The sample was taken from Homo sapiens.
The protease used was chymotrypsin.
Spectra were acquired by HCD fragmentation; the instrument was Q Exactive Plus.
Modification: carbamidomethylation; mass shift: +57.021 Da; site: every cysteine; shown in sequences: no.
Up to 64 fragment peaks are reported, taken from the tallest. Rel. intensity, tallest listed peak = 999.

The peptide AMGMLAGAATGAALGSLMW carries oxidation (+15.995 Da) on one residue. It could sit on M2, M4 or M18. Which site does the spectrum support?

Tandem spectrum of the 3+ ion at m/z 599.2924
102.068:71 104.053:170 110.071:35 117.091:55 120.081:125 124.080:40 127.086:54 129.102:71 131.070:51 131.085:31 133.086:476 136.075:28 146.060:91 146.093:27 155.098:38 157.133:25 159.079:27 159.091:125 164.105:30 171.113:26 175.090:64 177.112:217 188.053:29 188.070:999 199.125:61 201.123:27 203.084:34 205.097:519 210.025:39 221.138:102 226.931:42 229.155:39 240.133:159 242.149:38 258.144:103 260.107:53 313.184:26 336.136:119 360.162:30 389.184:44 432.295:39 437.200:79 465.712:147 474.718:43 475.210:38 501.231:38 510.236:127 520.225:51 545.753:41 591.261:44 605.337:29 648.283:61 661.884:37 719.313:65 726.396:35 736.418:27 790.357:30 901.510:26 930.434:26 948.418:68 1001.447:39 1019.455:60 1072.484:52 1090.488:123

site: M4 | peptide: AMGM[Oxidation]LAGAATGAALGSLMW. Checked against b2 at 203.084 and b3 at 260.107: M4 fits, no fit for M2. ion(s): y2 at 336.136, b11 at 948.418 and b13 at 1090.488 | fits: M4 | does not fit: M18.

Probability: 0.85
Annotation: [(205.097, "y1"), (104.053, "imm. M"), (240.133, "int. LGS-H2O"), (159.091, "imm. W"), (1090.488, "b13"), (336.136, "y2"), (258.144, "int. LGS"), (948.418, "b11"), (719.313, "b8"), (175.090, "a2"), (648.283, "b7"), (1019.455, "b12"), (260.107, "b3"), (1072.484, "b13-H2O"), (520.225, "b5"), (389.184, "int. GM[Oxidation]LA"), (591.261, "b6"), (1001.447, "b12-H2O"), (242.149, "int. LAG"), (203.084, "b2"), (790.357, "b9"), (313.184, "int. LAGA")]